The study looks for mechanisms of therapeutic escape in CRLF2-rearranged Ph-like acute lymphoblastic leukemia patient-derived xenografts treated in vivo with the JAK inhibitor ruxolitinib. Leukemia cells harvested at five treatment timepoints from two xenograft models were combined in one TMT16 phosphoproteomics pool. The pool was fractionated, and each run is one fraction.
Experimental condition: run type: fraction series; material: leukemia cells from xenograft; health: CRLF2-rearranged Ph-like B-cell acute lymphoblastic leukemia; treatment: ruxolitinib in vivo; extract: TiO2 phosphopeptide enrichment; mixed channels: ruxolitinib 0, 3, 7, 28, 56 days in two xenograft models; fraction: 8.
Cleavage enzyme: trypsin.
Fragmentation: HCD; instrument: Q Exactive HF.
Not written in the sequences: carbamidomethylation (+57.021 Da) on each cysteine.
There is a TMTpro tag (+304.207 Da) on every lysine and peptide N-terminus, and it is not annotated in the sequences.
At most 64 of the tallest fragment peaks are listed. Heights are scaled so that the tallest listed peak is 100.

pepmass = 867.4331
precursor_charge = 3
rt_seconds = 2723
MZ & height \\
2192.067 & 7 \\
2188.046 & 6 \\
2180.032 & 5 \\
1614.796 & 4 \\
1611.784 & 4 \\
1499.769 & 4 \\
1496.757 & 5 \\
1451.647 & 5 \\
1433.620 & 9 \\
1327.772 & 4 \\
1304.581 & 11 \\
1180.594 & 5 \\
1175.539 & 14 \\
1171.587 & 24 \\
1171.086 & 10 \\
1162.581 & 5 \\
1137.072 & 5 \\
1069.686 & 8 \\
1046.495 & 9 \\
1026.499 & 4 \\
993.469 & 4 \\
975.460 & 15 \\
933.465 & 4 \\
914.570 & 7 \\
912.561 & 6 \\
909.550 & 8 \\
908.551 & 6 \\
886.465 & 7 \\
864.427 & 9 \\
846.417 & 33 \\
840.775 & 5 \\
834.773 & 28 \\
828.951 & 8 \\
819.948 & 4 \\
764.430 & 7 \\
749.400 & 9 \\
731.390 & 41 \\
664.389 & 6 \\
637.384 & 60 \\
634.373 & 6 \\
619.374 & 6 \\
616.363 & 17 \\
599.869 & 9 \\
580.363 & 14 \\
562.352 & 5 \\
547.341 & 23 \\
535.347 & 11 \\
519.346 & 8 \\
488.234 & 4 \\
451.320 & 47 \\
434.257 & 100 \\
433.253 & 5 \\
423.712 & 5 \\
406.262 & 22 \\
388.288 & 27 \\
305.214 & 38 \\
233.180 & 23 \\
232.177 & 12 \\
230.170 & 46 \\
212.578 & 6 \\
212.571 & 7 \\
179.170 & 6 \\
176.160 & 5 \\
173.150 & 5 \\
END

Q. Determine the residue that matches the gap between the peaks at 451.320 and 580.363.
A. The gap comes to 129.043. The residue that fits is glutamate (E), residue mass 129.043.

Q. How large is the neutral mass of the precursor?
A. Applying (m/z − 1.00728) × 3 yields 2599.277 Da.

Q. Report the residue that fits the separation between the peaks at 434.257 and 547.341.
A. The gap equals 113.084 and corresponds to leucine or isoleucine (L/I), which has a residue mass of 113.084.

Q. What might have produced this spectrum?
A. EIS(+79.97)DDEAEEEKGEK
How sure: confident, 99%
Other possibilities: none found

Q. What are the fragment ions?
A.
| m/z | ion |
|---|---|
| 434.257 | b1 |
| 637.384 | y3 |
| 451.320 | y1 |
| 731.390 | b4-H3PO4 |
| 305.214 | whole tag |
| 846.417 | b5-H3PO4 |
| 834.773 | precursor-H3PO4+++ |
| 547.341 | b2 |
| 406.262 | a1 |
| 616.363 | b3-H3PO4 |
| 975.460 | b6-H3PO4 |
| 1175.539 | b8-H3PO4 |
| 580.363 | y2 |
| 1304.581 | b9-H3PO4 |
| 535.347 | y4++ |
| 599.869 | y5++ |
| 1433.620 | b10-H3PO4 |
| 1046.495 | b7-H3PO4 |
| 828.951 | y9++ |
| 1069.686 | y4 |
| 519.346 | a2 |
| 886.465 | y10++ |
| 764.430 | y8++ |
| 664.389 | y6++ |
| 619.374 | y3-H2O |
| 562.352 | y2-H2O |
| 1026.499 | b13-H3PO4++ |
| 819.948 | y9-H2O++ |
| 1327.772 | y6 |
| 933.465 | b11-H3PO4++ |

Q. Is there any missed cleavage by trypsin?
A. 1 missed, following K11.